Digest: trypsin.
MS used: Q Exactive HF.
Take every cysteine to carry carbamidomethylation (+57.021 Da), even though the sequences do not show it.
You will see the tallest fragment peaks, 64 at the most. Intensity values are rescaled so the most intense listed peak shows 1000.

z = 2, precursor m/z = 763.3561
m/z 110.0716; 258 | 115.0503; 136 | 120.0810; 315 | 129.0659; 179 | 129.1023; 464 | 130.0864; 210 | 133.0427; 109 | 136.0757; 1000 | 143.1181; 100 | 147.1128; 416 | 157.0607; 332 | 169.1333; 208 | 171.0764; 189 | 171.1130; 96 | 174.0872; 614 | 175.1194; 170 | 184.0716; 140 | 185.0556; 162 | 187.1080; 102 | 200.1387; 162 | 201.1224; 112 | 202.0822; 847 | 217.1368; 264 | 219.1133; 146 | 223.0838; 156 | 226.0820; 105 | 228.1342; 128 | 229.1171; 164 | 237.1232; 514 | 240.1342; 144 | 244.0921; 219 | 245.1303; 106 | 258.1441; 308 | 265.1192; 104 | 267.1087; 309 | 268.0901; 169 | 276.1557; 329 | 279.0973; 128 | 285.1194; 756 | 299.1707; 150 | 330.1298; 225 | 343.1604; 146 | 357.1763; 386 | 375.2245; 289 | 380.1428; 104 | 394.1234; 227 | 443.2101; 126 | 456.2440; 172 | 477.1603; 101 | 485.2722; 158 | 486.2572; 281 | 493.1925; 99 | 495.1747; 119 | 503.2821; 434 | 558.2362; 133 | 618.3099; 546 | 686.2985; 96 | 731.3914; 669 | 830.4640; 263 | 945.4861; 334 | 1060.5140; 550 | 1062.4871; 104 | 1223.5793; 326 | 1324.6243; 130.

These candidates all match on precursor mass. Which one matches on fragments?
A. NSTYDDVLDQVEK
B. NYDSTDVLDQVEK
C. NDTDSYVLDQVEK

A, peptide NSTYDDVLDQVEK.

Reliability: 99%
Matched peaks: 147.1128: y1 | 276.1557: y2 | 375.2245: y3 | 503.2821: y4 | 618.3099: y5 | 731.3914: y6 | 830.4640: y7 | 945.4861: y8 | 1060.5140: y9 | 1223.5793: y10 | 1324.6243: y11 | 202.0822: b2 | 129.1023: y1-H2O | 130.0864: y1-NH3 | 258.1441: y2-H2O | 485.2722: y4-H2O | 486.2572: y4-NH3 | 184.0716: b2-H2O | 185.0556: b2-NH3 | 285.1194: b3-H2O | 174.0872: a2 | 200.1387: int QV-CO | 201.1224: int LD-CO | 228.1342: int QV | 229.1171: int LD | 237.1232: int TY-CO | 244.0921: int DQ | 265.1192: int TY | 279.0973: int YD | 330.1298: int DDV | 343.1604: int DQV | 357.1763: int LDQ | 380.1428: int TYD | 394.1234: int YDD | 443.2101: int DDVL | 456.2440: int VLDQ | 493.1925: int YDDV | 495.1747: int TYDD | 136.0757: Y immonium